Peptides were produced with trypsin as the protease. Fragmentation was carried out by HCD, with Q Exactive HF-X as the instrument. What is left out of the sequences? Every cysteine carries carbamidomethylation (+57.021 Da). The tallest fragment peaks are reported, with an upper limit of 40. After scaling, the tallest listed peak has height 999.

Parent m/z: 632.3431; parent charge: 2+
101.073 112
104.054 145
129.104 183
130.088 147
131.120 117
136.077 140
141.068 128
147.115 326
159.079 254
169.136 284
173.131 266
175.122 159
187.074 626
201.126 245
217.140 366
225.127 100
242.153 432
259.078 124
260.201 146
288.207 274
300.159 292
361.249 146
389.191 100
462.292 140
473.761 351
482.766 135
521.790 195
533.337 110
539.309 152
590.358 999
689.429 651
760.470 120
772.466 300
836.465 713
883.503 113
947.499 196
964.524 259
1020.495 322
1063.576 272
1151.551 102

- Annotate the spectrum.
  590.358 is y6, 836.465 is y8, 689.429 is y7, 187.074 is b2, 242.153 is int. LQ, 473.761 is y9-H2O^2, 147.115 is y1, 772.466 is y8-CH4SO, 300.159 is b3, 964.524 is y9, 159.079 is a2, 947.499 is y9-NH3, 129.104 is y1-H2O, 539.309 is y10^2, 130.088 is y1-NH3, 260.201 is y2, 361.249 is y3, 104.054 is M immonium, 482.766 is y9^2, 101.073 is Q immonium, 533.337 is y5, 389.191 is int. LQM[+15.9949]

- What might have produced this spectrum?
  GELQM[+15.9949]VGATTLK
Assignment confidence: 0.99

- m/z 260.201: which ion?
  m/z 260.201: y2, the last 2 residues (LK), charge 1+.

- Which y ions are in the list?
  y1, y2, y3, y5, y6, y7, y8, y9 and y10.